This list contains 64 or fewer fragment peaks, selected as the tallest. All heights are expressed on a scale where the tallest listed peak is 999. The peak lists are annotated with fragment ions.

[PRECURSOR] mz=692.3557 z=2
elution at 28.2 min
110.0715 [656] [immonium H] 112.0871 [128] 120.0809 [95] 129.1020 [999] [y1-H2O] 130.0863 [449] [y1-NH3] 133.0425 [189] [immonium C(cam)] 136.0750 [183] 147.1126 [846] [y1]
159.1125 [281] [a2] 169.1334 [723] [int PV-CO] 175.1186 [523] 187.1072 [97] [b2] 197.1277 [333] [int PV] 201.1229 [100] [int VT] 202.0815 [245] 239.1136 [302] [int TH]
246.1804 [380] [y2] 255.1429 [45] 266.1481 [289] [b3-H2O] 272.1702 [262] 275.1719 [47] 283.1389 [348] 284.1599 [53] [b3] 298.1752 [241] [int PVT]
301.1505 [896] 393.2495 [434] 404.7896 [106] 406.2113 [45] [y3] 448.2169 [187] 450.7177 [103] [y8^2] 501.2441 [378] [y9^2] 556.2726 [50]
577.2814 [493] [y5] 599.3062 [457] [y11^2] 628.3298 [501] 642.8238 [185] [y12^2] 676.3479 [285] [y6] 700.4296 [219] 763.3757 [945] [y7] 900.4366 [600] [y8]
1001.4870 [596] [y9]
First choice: VSPVTHSVGNC[Carbamidomethyl]VK
Confidence: high, 99%
Runners-up: nothing close
Theoretical neutral mass: 1382.6976 Da | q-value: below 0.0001 | Stretches of unproven order: G9-N10

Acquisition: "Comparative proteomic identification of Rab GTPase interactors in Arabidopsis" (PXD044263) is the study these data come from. The sample was prepared from Arabidopsis thaliana. Conditions of this sample: strain: Col-0; material: roots; treatment: naphthyl acetic acid; dose: 5 µM; time: 3 days after treatment (17 days growth); medium: 0.3x Murashige and Skoog, 1% sucrose, liquid; extract: anti-GFP co-immunoprecipitation of crosslinked microsomes. Proteolysis was carried out with trypsin. MS used: Q Exactive.